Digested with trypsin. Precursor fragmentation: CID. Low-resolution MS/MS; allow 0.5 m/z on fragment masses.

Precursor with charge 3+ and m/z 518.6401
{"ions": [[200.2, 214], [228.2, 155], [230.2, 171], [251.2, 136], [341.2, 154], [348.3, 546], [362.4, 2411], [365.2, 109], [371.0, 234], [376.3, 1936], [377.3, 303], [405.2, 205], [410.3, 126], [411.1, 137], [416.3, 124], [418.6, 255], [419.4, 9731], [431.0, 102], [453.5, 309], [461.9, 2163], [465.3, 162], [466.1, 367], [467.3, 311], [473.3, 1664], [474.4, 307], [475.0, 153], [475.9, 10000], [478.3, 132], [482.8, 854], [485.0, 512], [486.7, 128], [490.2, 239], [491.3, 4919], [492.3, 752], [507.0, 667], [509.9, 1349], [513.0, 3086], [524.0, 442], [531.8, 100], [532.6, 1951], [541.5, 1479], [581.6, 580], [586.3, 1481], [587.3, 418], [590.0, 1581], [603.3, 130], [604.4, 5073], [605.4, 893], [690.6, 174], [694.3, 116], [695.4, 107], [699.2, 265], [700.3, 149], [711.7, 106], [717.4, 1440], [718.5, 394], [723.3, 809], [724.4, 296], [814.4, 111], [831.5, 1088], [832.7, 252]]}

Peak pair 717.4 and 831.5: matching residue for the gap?
Difference 114.1, in line with asparagine (N) (residue mass 114.0).

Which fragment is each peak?
362.4: b(4)(2+), 376.3: y(1), 377.3: y(1) iso1, 419.4: b(5)(2+), 473.3: b(2) or y(2)-18, 475.9: b(6)(2+), 485.0: y(6)(2+), 491.3: y(2), 492.3: y(2) iso1, 532.6: b(7)(2+) or y(7)-18(2+), 541.5: y(7)(2+), 586.3: b(3), 590.0: b(8)(2+), 604.4: y(3), 605.4: y(3) iso1, 717.4: y(4), 718.5: y(4) iso1, 723.3: b(4), 724.4: b(4) iso1, 831.5: y(5), 832.7: y(5) iso1

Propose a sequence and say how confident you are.
(tmt)-NELHNLLDK(tmt) 0.99